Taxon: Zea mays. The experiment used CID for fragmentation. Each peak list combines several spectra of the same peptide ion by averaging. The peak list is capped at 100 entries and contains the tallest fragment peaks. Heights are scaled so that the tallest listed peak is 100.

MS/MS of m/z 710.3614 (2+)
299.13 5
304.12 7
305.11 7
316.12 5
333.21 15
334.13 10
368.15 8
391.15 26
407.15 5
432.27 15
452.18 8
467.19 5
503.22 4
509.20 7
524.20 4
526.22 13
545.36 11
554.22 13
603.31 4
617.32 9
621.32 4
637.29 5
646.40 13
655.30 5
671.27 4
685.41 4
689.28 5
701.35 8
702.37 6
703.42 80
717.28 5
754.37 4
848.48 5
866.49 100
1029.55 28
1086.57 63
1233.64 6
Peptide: DAFGYYGTIVSVK
Confidence: 99%
Modifications: none; Formula: C67H98N14O20; Intensity explained: 84%; Order taken from the database: D1-A2, S11-K13
Assignments: 333.21 [y3]; 432.27 [y4]; 545.36 [y5]; 646.40 [y6]; 703.42 [y7]; 866.49 [y8]; 1029.55 [y9]; 1086.57 [y10]; 1233.64 [y11]; 617.32 [y11 2+]; 334.13 [b3]; 391.15 [b4]; 554.22 [b5]; 717.28 [b6]; 685.41 [y7-H2O]; 848.48 [y8-H2O]; 316.12 [b3-H2O]; 526.22 [a5]; 689.28 [a6]; 701.35 [parent-H2O 2+]; 368.15 [internal FGY]